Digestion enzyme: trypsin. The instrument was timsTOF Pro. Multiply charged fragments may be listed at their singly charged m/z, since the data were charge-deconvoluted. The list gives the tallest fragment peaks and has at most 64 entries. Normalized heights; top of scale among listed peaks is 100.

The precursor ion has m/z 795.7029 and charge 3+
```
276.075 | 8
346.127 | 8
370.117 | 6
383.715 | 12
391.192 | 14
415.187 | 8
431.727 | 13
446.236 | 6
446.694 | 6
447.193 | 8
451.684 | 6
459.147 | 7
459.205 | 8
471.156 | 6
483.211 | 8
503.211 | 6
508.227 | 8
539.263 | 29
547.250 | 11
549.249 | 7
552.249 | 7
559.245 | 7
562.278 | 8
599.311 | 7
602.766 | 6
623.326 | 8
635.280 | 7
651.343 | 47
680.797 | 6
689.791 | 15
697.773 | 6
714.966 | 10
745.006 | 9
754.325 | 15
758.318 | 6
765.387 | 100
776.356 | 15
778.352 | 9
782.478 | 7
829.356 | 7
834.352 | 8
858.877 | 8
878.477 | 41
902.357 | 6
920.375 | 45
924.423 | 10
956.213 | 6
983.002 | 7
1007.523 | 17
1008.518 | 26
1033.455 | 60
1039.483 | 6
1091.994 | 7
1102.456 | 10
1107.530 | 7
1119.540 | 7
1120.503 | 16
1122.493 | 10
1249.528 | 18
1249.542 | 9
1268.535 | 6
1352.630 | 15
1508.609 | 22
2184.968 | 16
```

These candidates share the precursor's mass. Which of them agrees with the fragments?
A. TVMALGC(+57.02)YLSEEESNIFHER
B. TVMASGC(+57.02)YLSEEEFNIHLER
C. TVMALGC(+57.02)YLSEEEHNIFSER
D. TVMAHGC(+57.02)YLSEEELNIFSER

Answer: D
Series b and y, matched ions: 1 for A, 2 for B, 5 for C and 14 for D.

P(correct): 99%
Annotated peaks: 346.13 (internal-SEE); 391.19 (y3); 451.68 (b8-H2O^2); 459.21 (internal-LSEE); 508.23 (b9-H2O^2); 651.34 (y5); 680.80 (b12-H2O^2); 689.79 (b12^2); 754.33 (b13^2); 765.39 (y6); 858.88 (b15-H2O^2); 878.48 (y7); 902.36 (b8-H2O); 920.38 (b8); 924.42 (b16^2); 1007.52 (y8); 1033.46 (b9); 1119.54 (y9-NH3); 1120.50 (b10); 1249.53 (b11); 1352.63 (y11); 2184.97 (y18)